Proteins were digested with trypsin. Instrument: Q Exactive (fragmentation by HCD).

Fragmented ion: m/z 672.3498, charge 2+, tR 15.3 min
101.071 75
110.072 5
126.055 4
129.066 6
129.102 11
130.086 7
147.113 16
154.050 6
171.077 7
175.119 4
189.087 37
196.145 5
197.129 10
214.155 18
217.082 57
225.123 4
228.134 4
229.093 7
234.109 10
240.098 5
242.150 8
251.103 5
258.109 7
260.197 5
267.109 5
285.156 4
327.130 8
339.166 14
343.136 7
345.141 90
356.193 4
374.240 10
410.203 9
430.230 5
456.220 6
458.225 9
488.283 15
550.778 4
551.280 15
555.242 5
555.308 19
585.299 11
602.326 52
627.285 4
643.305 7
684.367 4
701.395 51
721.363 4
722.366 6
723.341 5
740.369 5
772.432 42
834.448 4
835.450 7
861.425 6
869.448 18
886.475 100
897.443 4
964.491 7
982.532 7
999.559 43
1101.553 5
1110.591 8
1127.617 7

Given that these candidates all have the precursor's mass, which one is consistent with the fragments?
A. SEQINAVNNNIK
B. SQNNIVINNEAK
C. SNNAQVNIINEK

(A)
A count of matched b and y ions gives 14 for A, 1 for B and 1 for C.

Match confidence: very strong, 99%
Peak annotations:
147.113,y1
260.197,y2
374.240,y3
488.283,y4
602.326,y5
701.395,y6
772.432,y7
886.475,y8
999.559,y9
1127.617,y10
217.082,b2
345.141,b3
458.225,b4
643.305,b6
129.102,y1-18
130.086,y1-17
585.299,y5-17
684.367,y6-17
869.448,y8-17
982.532,y9-17
1110.591,y10-17
327.130,b3-18
555.242,b5-17
189.087,a2
430.230,a4
214.155,int QI-28
228.134,int IN
229.093,int NN
240.098,int EQ-18
242.150,int QI
258.109,int EQ
285.156,int NAV
343.136,int NNN
356.193,int QIN
456.220,int NNNI
101.071,imm Q